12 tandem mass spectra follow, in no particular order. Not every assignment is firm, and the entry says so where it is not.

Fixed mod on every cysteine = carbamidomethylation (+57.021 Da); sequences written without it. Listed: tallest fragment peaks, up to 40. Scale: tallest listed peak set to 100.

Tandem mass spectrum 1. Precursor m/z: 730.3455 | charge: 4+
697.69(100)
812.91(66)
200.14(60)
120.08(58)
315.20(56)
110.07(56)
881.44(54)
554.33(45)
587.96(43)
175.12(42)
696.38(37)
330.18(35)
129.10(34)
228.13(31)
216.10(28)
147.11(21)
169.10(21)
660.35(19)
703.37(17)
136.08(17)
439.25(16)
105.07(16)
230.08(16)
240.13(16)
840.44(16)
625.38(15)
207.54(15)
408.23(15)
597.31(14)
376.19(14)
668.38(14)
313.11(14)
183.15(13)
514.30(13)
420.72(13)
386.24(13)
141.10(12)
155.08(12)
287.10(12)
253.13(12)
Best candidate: KRENS[+79.9663]VPGPSSSSAASASGGAIHGAVNGTGK
Estimated confidence: tentative, 40%
Not ruled out: KRENSVPGPSSSSAAS[+79.9663]ASGGAIHGAVNGTGK (speculative, 5%); anything else (tentative, 55%)
Same sequence; the site is what is uncertain.
Ions assigned, taking the likeliest candidate: {"110.07": "imm H", "129.10": "y1-H2O", "147.11": "y1", "420.72": "y9^2", "597.31": "b5-H3PO4", "696.38": "b6-H3PO4", "703.37": "y8", "840.44": "y9"}

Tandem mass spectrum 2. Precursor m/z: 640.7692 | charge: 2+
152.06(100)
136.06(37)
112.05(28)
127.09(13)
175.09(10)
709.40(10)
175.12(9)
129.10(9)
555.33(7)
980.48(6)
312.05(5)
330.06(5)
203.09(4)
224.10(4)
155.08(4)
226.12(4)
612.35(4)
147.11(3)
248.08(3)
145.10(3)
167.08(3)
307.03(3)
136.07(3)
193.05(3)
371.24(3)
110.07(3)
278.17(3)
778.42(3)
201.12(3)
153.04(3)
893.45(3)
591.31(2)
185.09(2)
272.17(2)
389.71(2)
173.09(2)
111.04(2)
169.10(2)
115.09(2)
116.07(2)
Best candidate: AMSDS[+79.9663]PGPSPVR
Estimated confidence: firm, 99%
Chemical formula: C49H82N15O21PS | Theoretical neutral mass: 1279.5268 Da | Protein's organism: Neurospora crassa
Ions assigned: {"175.09": "a2", "175.12": "y1", "203.09": "b2", "371.24": "y3", "389.71": "y8-H3PO4^2", "555.33": "y5", "612.35": "y6", "709.40": "y7", "778.42": "y8-H3PO4", "893.45": "y9-H3PO4", "980.48": "y10-H3PO4"}

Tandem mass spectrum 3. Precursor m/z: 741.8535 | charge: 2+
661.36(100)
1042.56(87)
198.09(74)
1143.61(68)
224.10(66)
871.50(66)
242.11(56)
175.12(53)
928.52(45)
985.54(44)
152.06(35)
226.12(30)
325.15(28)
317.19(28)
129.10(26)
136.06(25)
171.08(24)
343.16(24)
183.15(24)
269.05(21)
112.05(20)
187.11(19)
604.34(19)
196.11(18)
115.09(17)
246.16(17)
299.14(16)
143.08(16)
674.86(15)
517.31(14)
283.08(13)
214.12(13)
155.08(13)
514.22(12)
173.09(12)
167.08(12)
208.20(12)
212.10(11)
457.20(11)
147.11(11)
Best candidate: S[+79.9663]TATGGGPIGSTVAAR
Estimated confidence: tentative, 50%
Not ruled out: ST[+79.9663]ATGGGPIGSTVAAR (tentative, 45%)
Same sequence; the site is what is uncertain.
Protein's organism: Neurospora crassa
Ions assigned, taking the likeliest candidate: {"115.09": "internal AA-CO", "143.08": "internal AA", "155.08": "internal GP", "171.08": "b2-H3PO4", "173.09": "internal TA", "175.12": "y1", "212.10": "internal GGP", "242.11": "b3-H3PO4", "246.16": "y2", "269.05": "b2", "317.19": "y3", "343.16": "b4-H3PO4", "457.20": "b6-H3PO4", "514.22": "b7-H3PO4", "517.31": "y5", "604.34": "y6", "661.36": "y7", "871.50": "y9", "928.52": "y10", "985.54": "y11", "1042.56": "y12", "1143.61": "y13"}

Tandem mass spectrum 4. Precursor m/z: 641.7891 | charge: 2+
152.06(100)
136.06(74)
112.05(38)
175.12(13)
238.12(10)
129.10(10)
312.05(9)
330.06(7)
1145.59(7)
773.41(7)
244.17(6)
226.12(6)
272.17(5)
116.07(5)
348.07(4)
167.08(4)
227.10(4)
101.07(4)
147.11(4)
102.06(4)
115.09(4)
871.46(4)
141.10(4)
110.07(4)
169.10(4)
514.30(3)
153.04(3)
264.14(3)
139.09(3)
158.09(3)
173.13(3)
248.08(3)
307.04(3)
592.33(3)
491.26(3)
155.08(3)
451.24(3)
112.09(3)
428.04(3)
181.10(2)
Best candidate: SSS[+79.9663]PASATPIER
Estimated confidence: tentative, 45%
Not ruled out: S[+79.9663]SSPASATPIER (speculative, 25%); SS[+79.9663]SPASATPIER (speculative, 15%)
Same sequence; the site is what is uncertain.
Protein's organism: Neurospora crassa
Ions assigned, taking the likeliest candidate: {"102.06": "imm E", "112.09": "imm R-NH3", "158.09": "y1-NH3", "175.12": "y1", "514.30": "y4", "773.41": "y7"}

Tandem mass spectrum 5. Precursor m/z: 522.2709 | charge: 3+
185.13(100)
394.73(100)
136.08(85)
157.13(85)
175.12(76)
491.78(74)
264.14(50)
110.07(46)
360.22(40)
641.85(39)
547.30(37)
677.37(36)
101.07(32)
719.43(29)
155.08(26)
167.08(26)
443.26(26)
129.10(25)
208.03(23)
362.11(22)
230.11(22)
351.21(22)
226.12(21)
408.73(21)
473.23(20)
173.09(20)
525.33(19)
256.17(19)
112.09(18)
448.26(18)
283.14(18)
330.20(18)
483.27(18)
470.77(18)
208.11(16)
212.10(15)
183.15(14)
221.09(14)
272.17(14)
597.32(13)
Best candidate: LAATQPPS[+79.9663]PPPPRR
Estimated confidence: firm, 99%
Chemical formula: C66H110N21O21P | Theoretical neutral mass: 1563.7923 Da | Protein's organism: Neurospora crassa
Ions assigned: {"101.07": "imm Q", "112.09": "imm R-NH3", "155.08": "internal AT-H2O", "157.13": "a2", "173.09": "internal AT", "175.12": "y1", "185.13": "b2", "212.10": "internal TQ-H2O", "226.12": "internal QP", "230.11": "internal TQ", "256.17": "b3", "351.21": "internal PPR", "360.22": "y6^2", "362.11": "internal PPS[+79.9663]", "394.73": "y7-H3PO4^2", "443.26": "y8-H3PO4^2", "491.78": "y9-H3PO4^2", "525.33": "y4", "641.85": "y12-H3PO4^2", "677.37": "y13-H3PO4^2", "719.43": "y6"}

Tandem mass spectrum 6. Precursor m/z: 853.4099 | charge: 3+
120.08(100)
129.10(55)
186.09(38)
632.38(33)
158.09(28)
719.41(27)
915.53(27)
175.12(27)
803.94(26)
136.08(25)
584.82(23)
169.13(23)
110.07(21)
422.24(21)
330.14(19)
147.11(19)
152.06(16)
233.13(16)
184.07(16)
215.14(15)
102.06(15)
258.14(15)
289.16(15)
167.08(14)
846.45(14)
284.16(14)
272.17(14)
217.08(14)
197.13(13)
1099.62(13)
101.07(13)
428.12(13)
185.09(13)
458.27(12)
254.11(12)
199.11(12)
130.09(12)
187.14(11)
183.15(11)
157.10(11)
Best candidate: NASSEITLSEPYS[+79.9663]PSPVSPLFQK
Estimated confidence: fair, 80%
Not ruled out: anything else (speculative, 20%)
Ions assigned: {"101.07": "imm Q", "102.06": "imm E", "120.08": "imm F", "129.10": "y1-H2O", "130.09": "y1-NH3", "136.08": "imm Y", "147.11": "y1", "157.10": "internal PS-CO", "158.09": "a2", "167.08": "internal PS-H2O", "169.13": "internal PV-CO", "185.09": "internal PS", "186.09": "b2", "187.14": "internal IT-CO", "197.13": "internal PV", "215.14": "internal IT", "217.08": "internal SE", "258.14": "y2-NH3", "284.16": "internal SPV", "422.24": "y3", "428.12": "internal PYS[+79.9663]", "458.27": "y8^2", "584.82": "y11-H3PO4^2", "632.38": "y5", "719.41": "y6", "915.53": "y8", "1099.62": "y10"}

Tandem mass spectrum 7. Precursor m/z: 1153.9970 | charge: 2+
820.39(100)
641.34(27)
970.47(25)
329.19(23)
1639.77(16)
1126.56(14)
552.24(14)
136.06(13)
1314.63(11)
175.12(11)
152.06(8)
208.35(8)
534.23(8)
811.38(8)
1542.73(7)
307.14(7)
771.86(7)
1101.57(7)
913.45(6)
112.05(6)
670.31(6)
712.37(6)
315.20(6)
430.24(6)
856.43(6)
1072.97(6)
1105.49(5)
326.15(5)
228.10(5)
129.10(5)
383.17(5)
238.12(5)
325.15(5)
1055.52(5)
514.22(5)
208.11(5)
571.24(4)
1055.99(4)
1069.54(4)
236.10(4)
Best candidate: SSASS[+79.9663]PAPPMGMGVGGGSAPNTPGR
Estimated confidence: tentative, 55%
Not ruled out: SSAS[+79.9663]SPAPPMGMGVGGGSAPNTPGR (speculative, 20%); S[+79.9663]SASSPAPPMGMGVGGGSAPNTPGR (speculative, 15%); SS[+79.9663]ASSPAPPMGMGVGGGSAPNTPGR (speculative, 10%)
Same sequence; the site is what is uncertain.
Protein's organism: Neurospora crassa
Ions assigned, taking the likeliest candidate: {"175.12": "y1", "228.10": "b3-H2O", "326.15": "internal PPM", "329.19": "y3", "383.17": "internal PPMG", "430.24": "y4", "514.22": "internal PPMGM", "571.24": "internal PPMGMG", "641.34": "y6", "712.37": "y7", "771.86": "y17^2", "811.38": "y18-H2O^2", "820.39": "y18^2", "856.43": "y9", "913.45": "y10", "970.47": "y11", "1069.54": "y12", "1126.56": "y13", "1314.63": "y15", "1542.73": "y17", "1639.77": "y18"}

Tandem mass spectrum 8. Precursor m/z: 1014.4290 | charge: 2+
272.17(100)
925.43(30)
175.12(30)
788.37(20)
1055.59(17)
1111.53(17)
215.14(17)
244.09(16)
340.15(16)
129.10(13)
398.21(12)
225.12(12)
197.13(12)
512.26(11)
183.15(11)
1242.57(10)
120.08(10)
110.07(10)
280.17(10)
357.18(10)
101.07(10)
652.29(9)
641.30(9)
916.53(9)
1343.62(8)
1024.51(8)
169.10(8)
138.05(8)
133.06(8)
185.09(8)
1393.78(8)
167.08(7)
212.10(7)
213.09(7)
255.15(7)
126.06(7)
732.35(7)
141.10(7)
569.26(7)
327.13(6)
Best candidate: ELDQTTMSVHFENGS[+79.9663]PR
Estimated confidence: firm, 99%
Chemical formula: C81H127N24O33PS | Theoretical neutral mass: 2026.8456 Da | Protein's organism: Neurospora crassa
Ions assigned: {"101.07": "imm Q", "110.07": "imm H", "120.08": "imm F", "175.12": "y1", "215.14": "a2", "225.12": "b2-H2O", "244.09": "internal DQ", "255.15": "y2-NH3", "272.17": "y2", "340.15": "b3-H2O", "357.18": "internal LDQ", "398.21": "y4-H3PO4", "512.26": "y5-H3PO4", "569.26": "b5-H2O", "641.30": "y6-H3PO4", "788.37": "y7-H3PO4", "925.43": "y8-H3PO4", "1024.51": "y9-H3PO4", "1111.53": "y10-H3PO4", "1242.57": "y11-H3PO4", "1343.62": "y12-H3PO4"}

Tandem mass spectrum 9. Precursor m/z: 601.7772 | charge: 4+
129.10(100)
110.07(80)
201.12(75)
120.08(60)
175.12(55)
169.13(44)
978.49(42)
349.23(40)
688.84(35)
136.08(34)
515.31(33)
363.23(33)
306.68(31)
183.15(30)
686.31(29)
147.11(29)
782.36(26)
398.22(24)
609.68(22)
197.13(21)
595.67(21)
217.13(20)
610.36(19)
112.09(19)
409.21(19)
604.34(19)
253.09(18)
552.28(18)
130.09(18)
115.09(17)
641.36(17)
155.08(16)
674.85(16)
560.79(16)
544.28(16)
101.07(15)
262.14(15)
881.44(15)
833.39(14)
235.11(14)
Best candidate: RSSS[+79.9663]QPNRPQQAGPFGGYFDK
Estimated confidence: tentative, 45%
Not ruled out: RS[+79.9663]SSQPNRPQQAGPFGGYFDK (speculative, 25%); RSS[+79.9663]SQPNRPQQAGPFGGYFDK (speculative, 25%)
Same sequence; the site is what is uncertain.
Protein's organism: Neurospora crassa
Ions assigned, taking the likeliest candidate: {"101.07": "imm Q", "112.09": "imm R-NH3", "120.08": "imm F", "129.10": "y1-H2O", "130.09": "y1-NH3", "136.08": "imm Y", "147.11": "y1", "262.14": "y2", "409.21": "y3", "560.79": "b10-H3PO4^2", "686.31": "y6", "688.84": "b13-H3PO4^2", "833.39": "y7"}

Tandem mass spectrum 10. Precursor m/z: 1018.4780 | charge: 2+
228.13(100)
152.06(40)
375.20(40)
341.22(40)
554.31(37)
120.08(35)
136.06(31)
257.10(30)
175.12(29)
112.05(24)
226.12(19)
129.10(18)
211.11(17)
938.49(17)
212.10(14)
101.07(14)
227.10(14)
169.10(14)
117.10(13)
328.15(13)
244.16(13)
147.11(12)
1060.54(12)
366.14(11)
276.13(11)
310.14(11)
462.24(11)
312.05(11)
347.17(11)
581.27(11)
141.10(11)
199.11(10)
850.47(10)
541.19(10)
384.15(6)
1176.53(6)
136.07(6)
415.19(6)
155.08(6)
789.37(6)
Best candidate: VQFAPETSPAADGVASS[+79.9663]PPK
Estimated confidence: fair, 75%
Not ruled out: VQFAPETSPAADGVAS[+79.9663]SPPK (speculative, 15%)
Same sequence; the site is what is uncertain.
Protein's organism: Neurospora crassa
Ions assigned, taking the likeliest candidate: {"101.07": "imm Q", "120.08": "imm F", "129.10": "y1-H2O", "147.11": "y1", "211.11": "b2-NH3", "228.13": "b2", "244.16": "y2", "310.14": "internal PET-H2O", "328.15": "internal PET", "341.22": "y3", "347.17": "internal QFA", "375.20": "b3", "1176.53": "y12"}

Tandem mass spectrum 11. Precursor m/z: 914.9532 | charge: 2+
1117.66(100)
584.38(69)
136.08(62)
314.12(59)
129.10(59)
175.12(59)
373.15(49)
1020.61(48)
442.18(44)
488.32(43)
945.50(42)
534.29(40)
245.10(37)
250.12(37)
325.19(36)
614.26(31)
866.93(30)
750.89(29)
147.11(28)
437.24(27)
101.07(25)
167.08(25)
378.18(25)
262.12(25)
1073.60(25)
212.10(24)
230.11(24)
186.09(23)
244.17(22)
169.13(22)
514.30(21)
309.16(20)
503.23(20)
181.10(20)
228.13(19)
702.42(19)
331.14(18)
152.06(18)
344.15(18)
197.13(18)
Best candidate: TAS[+79.9663]PM[+15.9949]QPPPLEPVQLK
Estimated confidence: tentative, 55%
Not ruled out: T[+79.9663]ASPM[+15.9949]QPPPLEPVQLK (speculative, 35%)
Same sequence; the site is what is uncertain.
Protein's organism: Neurospora crassa
Ions assigned, taking the likeliest candidate: {"101.07": "imm Q", "129.10": "y1-H2O", "147.11": "y1", "325.19": "internal PVQ", "373.15": "internal PM[+15.9949]Q", "437.24": "internal PPLE", "534.29": "internal PPPLE", "584.38": "y5", "614.26": "b6-H3PO4", "1020.61": "y9", "1117.66": "y10"}

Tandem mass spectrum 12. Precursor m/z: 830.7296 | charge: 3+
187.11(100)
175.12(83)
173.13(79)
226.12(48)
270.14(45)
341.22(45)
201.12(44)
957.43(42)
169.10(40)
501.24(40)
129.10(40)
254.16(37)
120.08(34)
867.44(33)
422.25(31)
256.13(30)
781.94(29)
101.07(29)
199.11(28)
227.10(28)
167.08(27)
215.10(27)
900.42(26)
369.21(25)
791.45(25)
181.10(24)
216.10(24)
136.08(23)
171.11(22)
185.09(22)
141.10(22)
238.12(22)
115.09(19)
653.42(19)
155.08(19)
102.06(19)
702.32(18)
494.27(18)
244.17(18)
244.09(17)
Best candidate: SISVSPALSGLGS[+79.9663]PSLGPTSNGPGDR
Estimated confidence: speculative, 35%
Not ruled out: SISVSPALSGLGSPS[+79.9663]LGPTSNGPGDR (speculative, 5%); SISVSPALS[+79.9663]GLGSPSLGPTSNGPGDR (speculative, 5%); SIS[+79.9663]VSPALSGLGSPSLGPTSNGPGDR (speculative, 5%); anything else (tentative, 50%)
Same sequence; the site is what is uncertain.
Ions assigned, taking the likeliest candidate: {"173.13": "a2", "175.12": "y1", "201.12": "b2", "238.12": "internal SPA-H2O", "256.13": "internal SPA", "270.14": "b3-H2O", "369.21": "b4-H2O", "501.24": "y5", "702.32": "y7", "900.42": "y9", "957.43": "y10"}

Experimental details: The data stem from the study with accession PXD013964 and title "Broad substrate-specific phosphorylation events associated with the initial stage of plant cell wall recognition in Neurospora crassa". Sample organism: Neurospora crassa. Enzyme: trypsin. The mass spectrometer used for acquisition was Q Exactive.